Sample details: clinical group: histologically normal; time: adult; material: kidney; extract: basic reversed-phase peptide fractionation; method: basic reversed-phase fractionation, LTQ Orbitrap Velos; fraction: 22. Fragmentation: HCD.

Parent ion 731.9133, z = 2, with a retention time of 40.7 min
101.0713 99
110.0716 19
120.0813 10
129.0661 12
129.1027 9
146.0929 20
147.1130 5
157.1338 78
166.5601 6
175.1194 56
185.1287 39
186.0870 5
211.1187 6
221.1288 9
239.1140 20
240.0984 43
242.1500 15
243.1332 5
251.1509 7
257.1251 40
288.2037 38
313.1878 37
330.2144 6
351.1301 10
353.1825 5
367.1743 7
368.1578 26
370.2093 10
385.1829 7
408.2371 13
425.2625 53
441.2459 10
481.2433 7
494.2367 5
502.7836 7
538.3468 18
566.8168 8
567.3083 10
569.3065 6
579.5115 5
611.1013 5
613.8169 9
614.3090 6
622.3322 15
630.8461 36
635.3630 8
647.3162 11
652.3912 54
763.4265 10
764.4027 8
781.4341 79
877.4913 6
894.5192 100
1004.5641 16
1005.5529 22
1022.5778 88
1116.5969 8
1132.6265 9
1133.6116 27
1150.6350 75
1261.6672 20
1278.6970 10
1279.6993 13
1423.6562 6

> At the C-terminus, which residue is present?
R (arginine).

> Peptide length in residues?
Its length is 12 residues.

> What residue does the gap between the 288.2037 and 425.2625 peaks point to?
The gap amounts to 137.0588; the matching residue is histidine (H) at residue mass 137.0589.

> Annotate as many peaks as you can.
894.5192 y7
101.0713 imm(Q)
1022.5778 y8
781.4341 y6
157.1338 a2
1150.6350 y9
175.1194 y1
652.3912 y5
425.2625 y3
257.1251 int. QQ
185.1287 b2
288.2037 y2
313.1878 b3
630.8461 y10-H2O^2
1133.6116 y9-NH3
1005.5529 y8-NH3
1261.6672 y10-NH3
110.0716 imm(H)
538.3468 y4
1004.5641 y8-H2O
242.1500 int. LQ
1279.6993 y10 isotope
408.2371 y3-NH3
1278.6970 y10
567.3083 y9-NH3^2
370.2093 int. LQQ
441.2459 b4
763.4265 y6-H2O
1132.6265 y9-H2O
635.3630 y5-NH3
764.4027 y6-NH3
566.8168 y9-H2O^2
502.7836 y8-H2O^2
251.1509 int. IH
385.1829 int. QQQ
569.3065 b5
877.4913 y7-NH3
243.1332 int. LE
494.2367 int. ENIH

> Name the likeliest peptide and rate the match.
ALQQQLENIHLR
Conf.: 99%
Also possible: none close